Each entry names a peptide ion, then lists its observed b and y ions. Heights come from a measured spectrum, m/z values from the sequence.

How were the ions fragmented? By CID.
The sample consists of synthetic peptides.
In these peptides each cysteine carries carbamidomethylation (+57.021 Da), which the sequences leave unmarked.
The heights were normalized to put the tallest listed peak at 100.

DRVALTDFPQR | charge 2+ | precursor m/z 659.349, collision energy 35
272.135	1	b2
278.166	1	b5^2
303.178	1	y2
371.204	1	b3
382.190	1	y6^2
386.203	1	b7^2
400.230	2	y3
442.241	1	b4
459.738	1	b8^2
474.251	1	y8^2
508.264	1	b9^2
547.299	100	y4
555.325	1	b5
572.293	1	b10^2
601.836	63	y10^2
656.373	1	b6
662.326	1	y5
763.373	3	y6
771.400	90	b7
876.457	2	y7
918.468	6	b8
947.495	3	y8
1015.521	1	b9
1046.563	5	y9
1143.579	3	b10

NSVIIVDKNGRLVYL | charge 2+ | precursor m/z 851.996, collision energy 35
295.165	4	y2
301.151	48	b3
394.234	2	y3
414.235	38	b4
435.258	1	b8^2
492.280	2	b9^2
507.318	2	y4
527.319	26	b5
539.306	3	y9^2
588.840	8	y10^2
598.841	15	b11^2
626.387	13	b6
645.382	16	y11^2
655.383	13	b12^2
663.419	9	y5
701.924	43	y12^2
704.917	61	b13^2
720.440	58	y6
741.414	23	b7
751.459	15	y13^2
786.449	62	b14^2
794.975	16	y14^2
834.483	100	y7
869.509	2	b8
962.578	75	y8
983.552	12	b9
1040.573	4	b10
1077.605	73	y9
1176.674	76	y10
1196.675	10	b11
1289.758	50	y11
1309.759	3	b12
1402.842	28	y12
1408.827	5	b13
1501.910	1	y13

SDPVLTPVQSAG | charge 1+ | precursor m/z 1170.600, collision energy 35
362.167	2	y4
399.187	2	b4
461.235	1	y5
512.271	3	b5
558.288	100	y6
613.319	18	b6
659.336	36	y7
710.372	1	b7
772.420	18	y8
809.440	19	b8
871.488	1	y9
937.499	28	b9
968.541	46	y10
1024.531	26	b10
1083.568	1	y11
1095.568	54	b11

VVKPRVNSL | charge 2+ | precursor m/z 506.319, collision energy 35
199.144	6	b2
219.134	2	y2
290.700	1	b5^2
327.239	2	b3
333.177	1	y3
340.234	1	b6^2
343.203	1	y6^2
397.256	5	b7^2
407.251	96	y7^2
432.245	6	y4
440.772	13	b8^2
456.785	17	y8^2
580.393	1	b5
588.346	1	y5
679.461	2	b6
685.399	100	y6
793.504	3	b7
813.494	34	y7
880.536	2	b8
912.562	1	y8

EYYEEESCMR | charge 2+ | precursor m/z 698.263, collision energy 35
293.113	34	b2
306.159	14	y2
406.157	3	y6^2
456.177	12	b3
466.190	34	y3
552.210	46	y8^2
553.222	100	y4
585.219	14	b4
633.742	13	y9^2
682.265	73	y5
714.262	6	b5
811.307	73	y6
843.304	12	b6
930.336	6	b7
940.350	35	y7
1090.367	6	b8
1103.413	30	y8
1221.407	4	b9
1266.477	1	y9

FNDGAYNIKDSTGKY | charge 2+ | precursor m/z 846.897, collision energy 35
262.119	6	b2
310.176	4	y2
367.198	9	y3
377.146	9	b3
434.167	1	b4
468.245	7	y4
505.204	9	b5
512.248	1	b9^2
513.267	2	y9^2
555.277	42	y5
569.762	1	b10^2
594.798	6	y10^2
613.278	1	b11^2
630.317	3	y11^2
658.828	100	y12^2
668.267	8	b6
670.304	38	y6
692.312	2	b13^2
716.341	52	y13^2
756.360	84	b14^2
773.363	25	y14^2
782.310	8	b7
798.399	66	y7
895.394	24	b8
911.483	30	y8
1023.489	8	b9
1025.526	60	y9
1138.516	53	b10
1188.589	55	y10
1225.548	13	b11
1259.627	11	y11
1316.648	24	y12
1326.596	23	b12
1383.618	17	b13
1431.675	14	y13
1511.713	1	b14
1545.718	1	y14

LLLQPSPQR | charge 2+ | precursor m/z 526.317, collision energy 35
175.119	3	y1
227.175	21	b2
244.135	3	y4^2
303.178	1	y2
340.259	10	b3
356.690	5	y6^2
400.230	4	y3
413.233	12	y7^2
468.318	31	b4
487.262	3	y4
565.371	3	b5
584.315	100	y5
652.403	4	b6
712.374	23	y6
749.456	1	b7
825.458	15	y7
877.514	2	b8
938.542	1	y8

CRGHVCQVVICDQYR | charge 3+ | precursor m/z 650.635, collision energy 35
233.624	1	y3^2
256.113	2	b4^2
305.648	2	b5^2
317.139	2	b2
338.182	3	y2
371.153	7	y5^2
374.160	1	b3
385.663	11	b6^2
427.695	11	y6^2
449.692	48	b7^2
466.241	10	y3
477.229	11	y7^2
499.226	90	b8^2
511.219	13	b4
526.763	5	y8^2
548.761	100	b9^2
581.268	14	y4
590.793	3	y9^2
605.303	42	b10^2
610.288	16	b5
670.808	8	y10^2
685.318	14	b11^2
720.342	4	y11^2
741.298	43	y5
770.318	5	b6
806.861	8	b13^2
854.383	72	y6
888.392	12	b14^2
895.433	2	y14^2
898.377	4	b7
953.451	60	y7
997.445	5	b8
1052.519	14	y8
1096.514	4	b9
1180.578	4	y9
1209.598	1	b10
1340.609	1	y10

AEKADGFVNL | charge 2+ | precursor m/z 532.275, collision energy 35
201.087	12	b2
246.145	52	y2
258.127	1	b5^2
329.182	7	b3
345.213	30	y3
360.172	1	b7^2
400.219	11	b4
409.706	10	b8^2
432.235	2	y8^2
466.727	99	b9^2
492.282	7	y4
496.756	3	y9^2
515.246	33	b5
549.303	10	y5
572.267	6	b6
664.330	8	y6
719.336	45	b7
735.367	11	y7
818.404	100	b8
863.462	25	y8
932.447	20	b9
992.505	1	y9

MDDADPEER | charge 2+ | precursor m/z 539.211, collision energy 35
175.119	1	y1
247.075	3	b2
304.162	1	y2
323.146	1	y5^2
358.664	1	y6^2
362.102	3	b3
416.178	1	y7^2
433.139	3	b4
433.204	3	y3
530.257	100	y4
548.166	3	b5
645.218	6	b6
645.284	6	y5
716.321	2	y6
774.261	1	b7
831.348	6	y7
903.304	1	b8
946.375	3	y8

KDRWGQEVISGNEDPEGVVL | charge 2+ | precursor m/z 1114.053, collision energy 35
330.239	1	y3
387.260	1	y4
400.230	1	b3
516.303	1	y5
586.310	2	b4
600.312	1	b10^2
613.356	48	y6
643.331	2	b5
685.844	1	b12^2
728.383	3	y7
750.365	1	b13^2
771.390	4	b6
807.879	12	b14^2
856.405	1	b15^2
857.425	2	y8
900.432	11	b7
920.927	23	b16^2
949.437	9	b17^2
971.468	5	y9
992.492	6	y18^2
998.972	34	b18^2
999.501	68	b8
1028.490	3	y10
1048.506	71	b19^2
1112.585	1	b9
1115.521	1	y11
1199.617	5	b10
1228.606	3	y12
1256.638	4	b11
1327.674	1	y13
1370.681	4	b12
1456.717	1	y14
1499.724	9	b13
1584.775	1	y15
1614.751	100	b14
1641.797	1	y16
1711.803	1	b15
1827.876	1	y17
1840.846	1	b16
1897.868	1	b17
1983.977	2	y18
1996.936	1	b18

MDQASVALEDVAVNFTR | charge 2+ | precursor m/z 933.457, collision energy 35
276.167	4	y2
375.133	7	b3
423.235	11	y3
446.170	8	b4
461.243	3	y8^2
533.202	4	b5
537.278	100	y4
582.306	10	y10^2
632.271	12	b6
636.346	56	y5
667.359	9	y12^2
703.308	20	b7
707.383	100	y6
710.875	4	y13^2
746.394	13	y14^2
806.452	27	y7
810.423	13	y15^2
816.392	27	b8
867.936	17	y16^2
921.479	42	y8
945.435	7	b9
1050.521	67	y9
1060.462	98	b10
1159.530	22	b11
1163.605	44	y10
1230.567	30	b12
1234.643	84	y11
1329.635	57	b13
1333.711	17	y12
1420.743	14	y13
1443.678	9	b14
1491.780	8	y14
1590.747	11	b15
1619.839	5	y15
1691.795	7	b16

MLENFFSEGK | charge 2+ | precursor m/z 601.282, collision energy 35
204.134	5	y2
245.132	21	b2
333.177	3	y3
374.174	11	b3
420.209	22	y4
479.219	3	y8^2
488.217	6	b4
535.761	9	y9^2
567.277	28	y5
635.286	9	b5
714.346	17	y6
782.354	6	b6
828.389	37	y7
869.386	2	b7
957.431	100	y8
998.429	4	b8
1055.450	2	b9
1070.515	13	y9